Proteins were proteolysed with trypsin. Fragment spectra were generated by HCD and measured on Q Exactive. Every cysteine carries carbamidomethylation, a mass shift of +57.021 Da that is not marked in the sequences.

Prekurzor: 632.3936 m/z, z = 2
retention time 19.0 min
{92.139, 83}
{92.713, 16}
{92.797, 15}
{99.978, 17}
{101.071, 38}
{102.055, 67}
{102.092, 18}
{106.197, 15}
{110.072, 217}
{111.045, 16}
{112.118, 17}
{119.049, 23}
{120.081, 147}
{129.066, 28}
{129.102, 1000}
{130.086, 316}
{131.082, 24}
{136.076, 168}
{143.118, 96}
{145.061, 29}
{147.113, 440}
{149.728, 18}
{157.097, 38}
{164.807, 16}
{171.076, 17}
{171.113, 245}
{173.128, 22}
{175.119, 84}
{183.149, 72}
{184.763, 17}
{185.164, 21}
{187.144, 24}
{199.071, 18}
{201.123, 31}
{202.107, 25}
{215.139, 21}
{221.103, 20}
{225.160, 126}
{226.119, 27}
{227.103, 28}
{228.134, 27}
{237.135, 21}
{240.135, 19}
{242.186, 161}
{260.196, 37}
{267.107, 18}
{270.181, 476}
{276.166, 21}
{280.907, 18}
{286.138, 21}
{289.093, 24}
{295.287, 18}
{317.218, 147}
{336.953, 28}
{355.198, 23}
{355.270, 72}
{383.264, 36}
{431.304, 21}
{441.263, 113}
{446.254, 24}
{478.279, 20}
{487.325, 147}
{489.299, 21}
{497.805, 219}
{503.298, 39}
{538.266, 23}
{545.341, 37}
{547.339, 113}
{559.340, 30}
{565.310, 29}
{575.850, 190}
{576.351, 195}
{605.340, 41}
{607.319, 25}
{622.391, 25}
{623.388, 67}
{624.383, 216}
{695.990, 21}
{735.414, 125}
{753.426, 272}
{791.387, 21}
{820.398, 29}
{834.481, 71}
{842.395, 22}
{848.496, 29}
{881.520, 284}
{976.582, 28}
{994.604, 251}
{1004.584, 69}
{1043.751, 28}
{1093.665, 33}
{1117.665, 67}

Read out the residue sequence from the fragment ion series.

The precursor, m/z 632.3936 with charge state 2+, has neutral mass 1262.773 Da.

The y series is read from the C-terminus and starts from water plus a proton (19.018):
y1 147.113: +128.095 = K
y2 260.196: +113.083 = L/I
y3 317.218: +57.022 = G
y5 487.325: +170.107 = possibly A + V, or G + L/I
y6 624.383: +137.058 = H
y7 753.426: +129.043 = E
y8 881.520: +128.094 = K
y9 994.604: +113.084 = L/I
y10 1093.665: +99.061 = V
The gap from the last y ion to the whole peptide (MH+) is 170.11, which corresponds to possibly A + V, or G + L/I

Beginning at a proton (1.007), read the b ions from the N-terminus:
b2 171.113: +170.106 = possibly A + V, or G + L/I
b3 270.181: +99.068 = V
b4 383.264: +113.083 = L/I
b 834.481: +451.217 = a gap that this step does not resolve
b 1004.584: +170.103 = possibly A + V, or G + L/I
b 1117.665: +113.081 = L/I
From the end of the b ladder to the whole peptide (MH+, less water): 128.10 = K

b 834.481 plus y 487.325 differs from the neutral mass plus two protons by 57.02 = G
b 834.481 plus y 317.218 differs from the neutral mass plus two protons by 113.09 = L/I

Sequence with mass gaps: [170.106 Da]VLKEHGLGLK. L = Leu or Ile.

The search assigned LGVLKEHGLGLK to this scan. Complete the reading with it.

LG weighs 170.106, for the gap of 170.106.
Its calculated mass is 1262.771 Da, and the precursor gives 1262.773.

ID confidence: 0.99
Marked peaks:
147.113 y1 +K
260.196 y2 +L
317.218 y3 +G
487.325 y5 +GL
624.383 y6 +H
753.426 y7 +E
881.520 y8 +K
441.263 y8++
994.604 y9 +L
497.805 y9++
1093.665 y10 +V
547.339 y10++
575.850 y11++ +G
171.113 b2 +LG
270.181 b3 +V
383.264 b4 +L
834.481 b8
1004.584 b10 +LG
1117.665 b11 +L
559.340 b11++
129.102 y1-H2O
130.086 y1-NH3
735.414 y7-H2O
622.391 b6-H2O
143.118 a2
242.186 a3
355.270 a4
623.388 precursor-H2O++
157.097 internal GV
228.134 internal GLG
267.107 internal EH
102.055 imm. E
110.072 imm. H
576.351 y11++ 13C